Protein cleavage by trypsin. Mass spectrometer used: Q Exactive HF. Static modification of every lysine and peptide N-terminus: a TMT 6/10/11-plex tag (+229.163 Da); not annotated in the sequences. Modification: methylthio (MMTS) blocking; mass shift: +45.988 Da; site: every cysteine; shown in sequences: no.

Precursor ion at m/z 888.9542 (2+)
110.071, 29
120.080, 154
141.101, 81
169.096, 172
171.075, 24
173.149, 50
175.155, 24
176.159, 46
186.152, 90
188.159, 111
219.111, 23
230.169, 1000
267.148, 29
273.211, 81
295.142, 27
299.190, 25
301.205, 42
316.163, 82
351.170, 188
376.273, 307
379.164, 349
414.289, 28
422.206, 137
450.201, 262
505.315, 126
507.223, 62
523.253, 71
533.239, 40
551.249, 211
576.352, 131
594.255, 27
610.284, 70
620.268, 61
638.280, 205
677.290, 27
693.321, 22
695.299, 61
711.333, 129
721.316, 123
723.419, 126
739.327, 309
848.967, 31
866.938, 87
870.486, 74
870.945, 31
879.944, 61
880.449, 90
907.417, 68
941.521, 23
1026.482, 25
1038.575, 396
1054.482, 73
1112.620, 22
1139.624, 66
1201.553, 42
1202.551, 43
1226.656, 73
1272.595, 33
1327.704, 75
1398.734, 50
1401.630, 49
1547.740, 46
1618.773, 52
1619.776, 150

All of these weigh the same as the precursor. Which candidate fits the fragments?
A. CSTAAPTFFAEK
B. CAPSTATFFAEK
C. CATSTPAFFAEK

Answer: C (CATSTPAFFAEK). b and y ion matches: 14 for A, 14 for B and 21 for C.

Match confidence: high
Peak identities: 120.080 immonium F, 141.101 PA-CO internal, 169.096 PA internal, 219.111 AF internal, 230.169 tag ion, 267.148 FF-CO internal, 295.142 FF internal, 316.163 PAF internal, 351.170 a1, 376.273 y1, 379.164 b1, 422.206 a2, 450.201 b2, 505.315 y2, 523.253 a3, 533.239 b3-H2O, 551.249 b3, 576.352 y3, 610.284 a4, 620.268 b4-H2O, 638.280 b4, 711.333 a5, 721.316 b5-H2O, 723.419 y4, 739.327 b5, 870.486 y5, 879.944 prec-H2O^2+, 880.449 prec-H2O^2+ iso1, 907.417 b7, 941.521 y6, 1026.482 a8, 1038.575 y7, 1054.482 b8, 1139.624 y8, 1201.553 b9, 1202.551 b9 iso1, 1226.656 y9, 1272.595 b10, 1327.704 y10, 1398.734 y11, 1401.630 b11